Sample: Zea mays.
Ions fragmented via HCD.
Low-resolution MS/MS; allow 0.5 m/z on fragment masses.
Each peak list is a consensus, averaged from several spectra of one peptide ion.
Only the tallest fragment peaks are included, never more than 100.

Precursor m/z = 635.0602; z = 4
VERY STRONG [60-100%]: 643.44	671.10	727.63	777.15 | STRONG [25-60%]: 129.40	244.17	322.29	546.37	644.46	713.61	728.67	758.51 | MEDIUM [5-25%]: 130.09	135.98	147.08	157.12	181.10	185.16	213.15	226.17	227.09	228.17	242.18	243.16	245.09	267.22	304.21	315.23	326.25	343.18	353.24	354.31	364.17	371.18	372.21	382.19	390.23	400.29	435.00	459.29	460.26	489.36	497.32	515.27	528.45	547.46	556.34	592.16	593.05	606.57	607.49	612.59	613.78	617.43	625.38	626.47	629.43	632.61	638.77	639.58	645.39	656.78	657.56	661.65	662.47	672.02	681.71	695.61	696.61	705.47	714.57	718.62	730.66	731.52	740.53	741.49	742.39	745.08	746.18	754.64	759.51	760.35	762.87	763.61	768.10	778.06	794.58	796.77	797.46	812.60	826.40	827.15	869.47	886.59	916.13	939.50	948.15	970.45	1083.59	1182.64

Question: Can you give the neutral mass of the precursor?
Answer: A neutral mass of 2536.212 Da follows from (m/z − 1.00728) × 4.

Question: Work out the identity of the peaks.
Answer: b13(2+) at 727.63 | y7 at 643.44 | b14(2+) at 777.15 | b12(2+) at 671.10 | y2 at 244.17 | y7(2+) at 322.29 | y8 at 758.51 | y7 iso1 at 644.46 | y6 at 546.37 | b11(2+) at 606.57 | b3 or b7(2+) at 371.18 | y1 at 147.08 | y7-18 at 625.38 | y5 at 459.29 | y9-17 at 869.47 | b15(2+) at 826.40 | y2-18 at 226.17 | b13-18(2+) at 718.62 | a3 at 343.18 | y15(2+) at 796.77 | b14-18(2+) at 768.10 | b7 at 741.49 | y6 iso1 at 547.46 | b17(2+) at 948.15 | y1-17 at 130.09 | y8 iso1 at 759.51 | y3 at 315.23 | y9 at 886.59 | b3-18 at 353.24 | y5 iso1 at 460.26 | b2 at 242.18 | b7 iso1 at 742.39

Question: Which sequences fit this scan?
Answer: KIEPTGDM[Oxidation]GEHELVVQDPSGSAPK
Chance of being right: 0.99